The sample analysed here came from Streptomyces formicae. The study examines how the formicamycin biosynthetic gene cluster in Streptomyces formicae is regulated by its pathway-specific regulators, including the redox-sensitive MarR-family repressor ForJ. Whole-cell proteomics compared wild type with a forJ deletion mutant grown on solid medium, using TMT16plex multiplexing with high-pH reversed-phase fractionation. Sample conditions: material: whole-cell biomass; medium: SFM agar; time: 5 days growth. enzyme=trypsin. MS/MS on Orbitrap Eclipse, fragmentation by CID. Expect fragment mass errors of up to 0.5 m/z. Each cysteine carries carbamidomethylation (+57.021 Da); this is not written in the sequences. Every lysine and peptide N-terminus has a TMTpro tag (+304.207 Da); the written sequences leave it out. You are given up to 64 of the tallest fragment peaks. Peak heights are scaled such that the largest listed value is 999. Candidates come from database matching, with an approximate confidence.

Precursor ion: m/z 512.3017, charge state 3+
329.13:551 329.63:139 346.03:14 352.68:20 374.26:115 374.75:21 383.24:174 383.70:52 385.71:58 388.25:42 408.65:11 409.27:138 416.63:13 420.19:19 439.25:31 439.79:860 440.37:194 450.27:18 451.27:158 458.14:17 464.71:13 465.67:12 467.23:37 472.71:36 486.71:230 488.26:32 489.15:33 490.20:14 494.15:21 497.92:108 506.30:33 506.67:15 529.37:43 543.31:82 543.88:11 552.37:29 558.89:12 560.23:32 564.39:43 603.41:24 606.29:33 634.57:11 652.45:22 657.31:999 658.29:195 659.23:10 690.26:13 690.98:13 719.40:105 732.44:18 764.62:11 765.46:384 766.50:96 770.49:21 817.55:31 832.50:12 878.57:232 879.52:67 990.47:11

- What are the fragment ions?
  374.26 y3 +QAR, 489.15 y4 +D, 560.23 y5 +A, 657.31 y6 +P, 329.13 y6++, 770.49 y7 +L, 385.71 y7++, 652.45 b3 +LFS, 765.46 b4 +L, 383.24 b4++, 878.57 b5 +L, 439.79 b5++, 488.26 b6++ +P, 543.31 y5-NH3, 490.20 y4 13C, 658.29 y6 13C, 766.50 b4 13C, 879.52 b5 13C

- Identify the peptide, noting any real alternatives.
  - LFSLLPADQAR [secure]